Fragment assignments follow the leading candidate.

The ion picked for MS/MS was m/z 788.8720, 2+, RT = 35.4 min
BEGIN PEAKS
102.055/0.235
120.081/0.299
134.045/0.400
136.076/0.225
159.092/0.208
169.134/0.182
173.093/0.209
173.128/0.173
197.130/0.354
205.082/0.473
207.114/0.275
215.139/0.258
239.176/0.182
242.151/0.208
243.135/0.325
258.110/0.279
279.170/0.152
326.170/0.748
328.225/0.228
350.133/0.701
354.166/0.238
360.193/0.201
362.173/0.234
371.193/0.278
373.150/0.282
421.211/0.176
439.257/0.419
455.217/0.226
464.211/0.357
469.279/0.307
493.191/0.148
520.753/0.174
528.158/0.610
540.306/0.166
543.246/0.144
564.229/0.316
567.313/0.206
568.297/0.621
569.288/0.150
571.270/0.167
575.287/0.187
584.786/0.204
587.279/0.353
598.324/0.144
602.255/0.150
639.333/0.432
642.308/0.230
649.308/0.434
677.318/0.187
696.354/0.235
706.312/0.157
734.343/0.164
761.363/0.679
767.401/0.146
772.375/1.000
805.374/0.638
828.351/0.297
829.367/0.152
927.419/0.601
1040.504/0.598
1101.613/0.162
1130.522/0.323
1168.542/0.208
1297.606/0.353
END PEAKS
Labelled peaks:
ion	m/z
y(7)	772.375
int PVE	326.170
b(3)	350.133
b(8)	805.374
int PVELE	568.297
y(2)	205.082
int PVELEA	639.333
int PVEL	439.257
y(1)	134.045
b(11)	1130.522
b(5)	564.229
a(2)	207.114
E immonium	102.055
Y immonium	136.076
int LGA	242.151
b(6)	677.318
b(7)	734.343
int YDVD	493.191
Rank 1: AYDVDLGAPVELEAD, probability 99%
Mods: none
Elemental formula: C69H105N15O27
Mass error: -0.6 ppm
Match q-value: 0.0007
Neutral mass: 1575.729 Da
Residues the ladder does not order: A1-D3, V4-D5, P9-E11, L12-E13

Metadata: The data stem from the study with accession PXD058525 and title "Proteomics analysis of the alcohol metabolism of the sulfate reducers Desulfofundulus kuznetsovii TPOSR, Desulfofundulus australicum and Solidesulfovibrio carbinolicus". The sample: organism: Desulfofundulus kuznetsovii; strain: TPOSR; material: cells; genotype: wild type; treatment: electron donor: butanol; dose: 5 mM; medium: sulfate basal medium with cobalt and vitamin B12; time: mid-exponential phase; setting: 55 °C. The protease here was trypsin. Data were collected with HCD fragmentation on Orbitrap Exploris 480.